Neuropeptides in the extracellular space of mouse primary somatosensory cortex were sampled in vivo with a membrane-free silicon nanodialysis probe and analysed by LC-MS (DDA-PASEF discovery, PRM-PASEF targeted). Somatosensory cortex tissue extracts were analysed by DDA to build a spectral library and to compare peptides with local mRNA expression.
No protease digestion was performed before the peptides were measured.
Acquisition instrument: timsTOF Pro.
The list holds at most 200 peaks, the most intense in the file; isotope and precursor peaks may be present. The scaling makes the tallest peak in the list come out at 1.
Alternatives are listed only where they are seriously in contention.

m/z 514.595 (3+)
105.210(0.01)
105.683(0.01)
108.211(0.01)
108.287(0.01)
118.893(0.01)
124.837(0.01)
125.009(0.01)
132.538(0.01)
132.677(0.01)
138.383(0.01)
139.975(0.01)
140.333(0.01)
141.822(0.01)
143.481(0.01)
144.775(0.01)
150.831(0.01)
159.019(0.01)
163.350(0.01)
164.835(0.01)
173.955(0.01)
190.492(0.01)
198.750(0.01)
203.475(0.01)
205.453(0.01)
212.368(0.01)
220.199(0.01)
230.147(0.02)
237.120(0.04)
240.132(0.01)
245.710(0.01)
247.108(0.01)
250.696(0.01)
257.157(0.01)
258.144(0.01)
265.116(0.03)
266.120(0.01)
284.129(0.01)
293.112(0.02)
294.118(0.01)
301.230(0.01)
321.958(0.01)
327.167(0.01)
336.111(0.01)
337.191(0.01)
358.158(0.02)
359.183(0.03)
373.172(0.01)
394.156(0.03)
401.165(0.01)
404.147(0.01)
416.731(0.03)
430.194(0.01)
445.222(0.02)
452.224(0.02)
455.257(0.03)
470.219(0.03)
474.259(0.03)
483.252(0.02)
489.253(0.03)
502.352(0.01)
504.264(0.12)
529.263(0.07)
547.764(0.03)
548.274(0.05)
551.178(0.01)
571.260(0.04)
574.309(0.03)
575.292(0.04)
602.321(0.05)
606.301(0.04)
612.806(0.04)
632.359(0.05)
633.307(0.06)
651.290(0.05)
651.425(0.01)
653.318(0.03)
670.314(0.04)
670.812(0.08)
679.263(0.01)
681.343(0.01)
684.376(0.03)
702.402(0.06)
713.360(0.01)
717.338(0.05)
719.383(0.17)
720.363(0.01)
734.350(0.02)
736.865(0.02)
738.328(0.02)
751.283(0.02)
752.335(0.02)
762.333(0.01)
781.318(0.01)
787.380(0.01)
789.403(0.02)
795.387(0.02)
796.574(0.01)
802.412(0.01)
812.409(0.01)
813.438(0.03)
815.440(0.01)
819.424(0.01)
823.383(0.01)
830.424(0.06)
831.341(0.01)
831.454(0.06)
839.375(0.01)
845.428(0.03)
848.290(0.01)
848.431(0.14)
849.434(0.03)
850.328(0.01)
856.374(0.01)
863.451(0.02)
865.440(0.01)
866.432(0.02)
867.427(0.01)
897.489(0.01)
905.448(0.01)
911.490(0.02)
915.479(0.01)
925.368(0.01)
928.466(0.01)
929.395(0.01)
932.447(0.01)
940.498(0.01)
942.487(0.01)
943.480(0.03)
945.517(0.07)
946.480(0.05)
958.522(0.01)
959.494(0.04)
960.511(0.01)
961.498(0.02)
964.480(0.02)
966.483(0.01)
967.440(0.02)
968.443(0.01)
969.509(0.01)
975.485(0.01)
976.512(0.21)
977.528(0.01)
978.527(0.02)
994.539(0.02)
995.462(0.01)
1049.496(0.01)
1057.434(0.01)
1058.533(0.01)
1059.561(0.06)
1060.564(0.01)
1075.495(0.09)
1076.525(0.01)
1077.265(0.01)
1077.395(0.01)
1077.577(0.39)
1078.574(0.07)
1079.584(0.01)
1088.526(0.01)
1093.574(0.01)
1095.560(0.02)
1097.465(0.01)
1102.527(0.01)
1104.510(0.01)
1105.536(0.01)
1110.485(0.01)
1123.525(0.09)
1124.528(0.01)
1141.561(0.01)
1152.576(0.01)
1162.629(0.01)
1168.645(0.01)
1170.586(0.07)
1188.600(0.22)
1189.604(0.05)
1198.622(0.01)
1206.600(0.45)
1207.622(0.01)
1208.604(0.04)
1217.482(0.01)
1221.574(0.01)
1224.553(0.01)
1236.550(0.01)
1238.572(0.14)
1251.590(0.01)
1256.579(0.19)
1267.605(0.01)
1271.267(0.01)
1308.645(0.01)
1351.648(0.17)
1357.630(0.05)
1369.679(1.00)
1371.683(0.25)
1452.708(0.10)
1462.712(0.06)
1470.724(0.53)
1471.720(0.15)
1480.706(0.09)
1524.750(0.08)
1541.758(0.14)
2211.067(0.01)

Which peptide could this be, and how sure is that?
#1 ATYETKESKKEDL 0.99

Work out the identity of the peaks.
230.15 (int(TK)); 237.12 (int(TY-CO)); 240.13 (int(KE-H2O)); 247.11 (int(TY-H2O)); 258.14 (int(KE)); 265.12 (int(TY)); 266.12 (int(TY) 13C); 293.11 (int(YE)); 294.12 (int(YE) 13C); 358.16 (y3-H2O); 373.17 (int(KED)); 394.16 (int(TYE)); 504.26 (y4); 575.29 (b10-NH3^2); 632.36 (y5); 719.38 (y6); 795.39 (a7); 823.38 (b7); 830.42 (y7-H2O); 848.43 (y7); 849.43 (y7 13C); 958.52 (y8-H2O); 959.49 (y8-NH3); 976.51 (y8); 1059.56 (y9-H2O); 1060.56 (y9-H2O 13C); 1077.58 (y9); 1078.57 (y9 13C); 1079.58 (y9 13C2); 1188.60 (y10-H2O); 1189.60 (y10-H2O 13C); 1206.60 (y10); 1351.65 (y11-H2O); 1369.68 (y11); 1452.71 (y12-H2O); 1470.72 (y12); 1471.72 (y12 13C); 1541.76 (precursor)